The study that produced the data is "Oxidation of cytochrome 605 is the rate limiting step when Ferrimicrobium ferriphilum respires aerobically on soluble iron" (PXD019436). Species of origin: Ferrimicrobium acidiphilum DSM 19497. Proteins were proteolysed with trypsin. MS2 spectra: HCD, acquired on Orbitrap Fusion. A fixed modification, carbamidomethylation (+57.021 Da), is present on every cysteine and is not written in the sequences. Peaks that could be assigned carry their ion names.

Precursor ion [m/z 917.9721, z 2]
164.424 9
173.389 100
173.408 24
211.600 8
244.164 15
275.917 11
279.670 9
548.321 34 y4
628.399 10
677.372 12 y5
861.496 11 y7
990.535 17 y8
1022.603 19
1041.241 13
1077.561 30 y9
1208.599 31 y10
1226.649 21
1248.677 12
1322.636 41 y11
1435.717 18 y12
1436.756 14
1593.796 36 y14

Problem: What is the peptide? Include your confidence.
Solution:
1. LQSAINMSELAEPYIR | near certain

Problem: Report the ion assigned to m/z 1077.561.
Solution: The peak at m/z 1077.561 is assigned to y9, which represents the last 9 residues (SELAEPYIR), charge 1+.

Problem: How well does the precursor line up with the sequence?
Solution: The error is +0.1 ppm, given a calculated m/z of 917.9720.

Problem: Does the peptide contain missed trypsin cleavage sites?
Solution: Zero missed sites.

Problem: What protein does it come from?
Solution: Uridylate kinase (pyrH, A0A0D8FYI8), residues 106 to 121.